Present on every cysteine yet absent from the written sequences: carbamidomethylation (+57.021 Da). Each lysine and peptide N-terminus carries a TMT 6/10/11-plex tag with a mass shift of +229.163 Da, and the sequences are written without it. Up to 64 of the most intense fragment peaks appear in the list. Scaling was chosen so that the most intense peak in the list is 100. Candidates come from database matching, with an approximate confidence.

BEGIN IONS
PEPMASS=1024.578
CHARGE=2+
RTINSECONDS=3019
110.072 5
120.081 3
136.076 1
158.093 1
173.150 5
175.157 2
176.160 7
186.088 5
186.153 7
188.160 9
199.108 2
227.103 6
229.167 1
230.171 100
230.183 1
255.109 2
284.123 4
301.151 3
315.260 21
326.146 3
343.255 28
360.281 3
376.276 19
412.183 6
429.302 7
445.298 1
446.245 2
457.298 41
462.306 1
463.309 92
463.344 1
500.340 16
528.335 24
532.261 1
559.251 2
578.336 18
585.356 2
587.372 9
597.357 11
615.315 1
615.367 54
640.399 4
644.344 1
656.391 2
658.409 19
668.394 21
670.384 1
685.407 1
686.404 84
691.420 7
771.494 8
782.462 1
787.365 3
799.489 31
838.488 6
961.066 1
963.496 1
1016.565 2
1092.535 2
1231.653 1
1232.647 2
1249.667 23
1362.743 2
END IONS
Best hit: LNASAIPEGQFIDSK
Posterior probability: 0.99
Chemical formula: C86[13C]8H152N20[15N]2O28; Calculated monoisotopic mass: 2047.1356 Da; Share of listed intensity explained: 90%; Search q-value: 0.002; Residues whose order the peaks leave open: P7-Q10
Peak assignments: 120.081 (imm. F) | 158.093 (NA-CO internal) | 186.088 (NA internal) | 199.108 (PE-CO internal) | 227.103 (PE internal) | 230.171 (whole tag) | 284.123 (PEG internal) | 315.260 (a1) | 343.255 (b1) | 376.276 (y1) | 412.183 (PEGQ internal) | 429.302 (a2) | 445.298 (y2-H2O) | 457.298 (b2) | 463.309 (y2) | 500.340 (a3) | 528.335 (b3) | 559.251 (PEGQF internal) | 578.336 (y3) | 587.372 (a4) | 597.357 (b4-H2O) | 615.367 (b4) | 658.409 (a5) | 668.394 (b5-H2O) | 686.404 (b5) | 691.420 (y4) | 771.494 (a6) | 782.462 (b6-NH3) | 799.489 (b6) | 838.488 (y5) | 1231.653 (y9-H2O) | 1232.647 (y9-NH3) | 1249.667 (y9) | 1362.743 (y10)

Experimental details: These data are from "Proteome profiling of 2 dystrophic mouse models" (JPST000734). The sample under study is from Mus musculus. Sample details: strain: C57BL/6 background; material: tibialis anterior muscle; health: mixed: healthy and Duchenne muscular dystrophy models; time: 80 weeks of age; multiplexed genotypes: wild type, mdx, mdx52 (3 mice each); fraction: IEF fraction 43. Protease: trypsin. Instrument: Q Exactive (fragmentation by HCD).